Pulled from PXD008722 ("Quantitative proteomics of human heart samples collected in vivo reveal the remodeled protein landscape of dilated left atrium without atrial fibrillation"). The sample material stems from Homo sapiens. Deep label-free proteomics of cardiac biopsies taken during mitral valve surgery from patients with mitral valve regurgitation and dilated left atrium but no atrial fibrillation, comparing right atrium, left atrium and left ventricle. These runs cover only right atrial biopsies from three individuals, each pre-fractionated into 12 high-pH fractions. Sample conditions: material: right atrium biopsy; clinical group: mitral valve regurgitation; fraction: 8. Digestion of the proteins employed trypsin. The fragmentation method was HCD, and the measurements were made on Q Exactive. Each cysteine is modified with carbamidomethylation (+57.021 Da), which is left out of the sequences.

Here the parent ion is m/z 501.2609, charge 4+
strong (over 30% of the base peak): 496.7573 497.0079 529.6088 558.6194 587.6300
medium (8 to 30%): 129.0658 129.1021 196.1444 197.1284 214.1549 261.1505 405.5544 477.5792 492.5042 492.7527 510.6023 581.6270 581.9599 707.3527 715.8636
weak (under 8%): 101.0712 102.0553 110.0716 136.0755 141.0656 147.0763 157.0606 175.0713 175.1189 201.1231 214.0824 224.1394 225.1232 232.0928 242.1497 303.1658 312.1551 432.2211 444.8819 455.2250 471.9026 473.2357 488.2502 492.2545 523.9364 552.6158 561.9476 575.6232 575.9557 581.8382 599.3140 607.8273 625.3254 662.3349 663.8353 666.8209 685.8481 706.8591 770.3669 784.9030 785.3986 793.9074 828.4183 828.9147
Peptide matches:
  QLSSGVSEIRHTADRW[+3.9949]R 85%
Calculated monoisotopic mass: 2001.0140 Da; Matched intensity: 76%; Cleavages seen: 10 of 16; Neutral mass: 2001.014 Da; Order not shown by the fragments: S7-E8, I9-T12, A13-D14, R15-W16
Ion assignments: 101.0712: a1 | 102.0553: imm(E) | 110.0716: imm(H) | 147.0763: internal SS-CO | 157.0606: internal SS-H2O | 175.0713: internal SS | 175.1189: y1 | 201.1231: internal LS | 214.0824: internal SSG-H2O | 214.1549: a2 | 224.1394: b2-H2O | 225.1232: b2-NH3 | 232.0928: internal SSG | 242.1497: b2 | 261.1505: y3++ | 312.1551: b3-NH3 | 405.5544: y9+++ | 455.2250: b5-H2O | 473.2357: b5 | 477.5792: y11+++ | 496.7573: p-H2O++++ | 497.0079: p-NH3++++ | 510.6023: y12+++ | 529.6088: y13+++ | 558.6194: y14+++ | 587.6300: y15+++ | 599.3140: y9-NH3++ | 607.8273: y9++ | 625.3254: y16+++ | 663.8353: y10-NH3++ | 706.8591: y11-H2O++ | 707.3527: y5 | 715.8636: y11++ | 770.3669: b8-H2O | 784.9030: y13-H2O++ | 785.3986: y13-NH3++ | 793.9074: y13++ | 828.4183: y14-H2O++ | 828.9147: y14-NH3++